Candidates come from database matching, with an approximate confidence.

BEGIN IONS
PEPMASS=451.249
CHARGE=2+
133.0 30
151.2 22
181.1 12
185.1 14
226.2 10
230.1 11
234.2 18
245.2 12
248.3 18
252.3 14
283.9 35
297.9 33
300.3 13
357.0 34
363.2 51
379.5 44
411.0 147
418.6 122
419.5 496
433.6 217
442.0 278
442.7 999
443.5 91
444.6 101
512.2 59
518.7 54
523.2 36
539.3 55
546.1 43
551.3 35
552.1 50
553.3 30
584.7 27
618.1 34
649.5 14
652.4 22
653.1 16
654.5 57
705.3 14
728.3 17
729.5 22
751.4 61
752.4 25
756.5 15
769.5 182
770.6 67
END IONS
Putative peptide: K(+4.03)DDQM(+15.99)LK(+4.03)
Reliability: very strong
Other contenders: none
Molecular formula: C36H56[2H]8N10O14S | Explained intensity: 19% | Backbone bonds with an ion: 4 of 6 | Organism: Homo sapiens | Measured neutral mass: 900.483 Da | Residues whose order the peaks leave open: Q4-L6
Peak annotations:
- 151.2: y1
- 363.2: b3
- 442.0: parent-H2O^2+
- 539.3: y4
- 654.5: y5
- 769.5: y6
- 770.6: y6 M+1

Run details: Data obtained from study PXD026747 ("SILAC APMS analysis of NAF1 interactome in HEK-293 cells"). Sample source (organism): Homo sapiens. SILAC (light/medium/heavy) GFP-Trap IP, SDS-PAGE, ten gel slices, in-gel trypsin digestion, nanoLC on LTQ Orbitrap Elite, CID in ion trap. Conditions of this sample: strain: Flp-In T-REx 293; material: cells; time: 3 h induction. Digestion of the proteins employed trypsin. The instrument used was LTQ Orbitrap Elite. Low-resolution MS/MS; allow 0.5 m/z on fragment masses.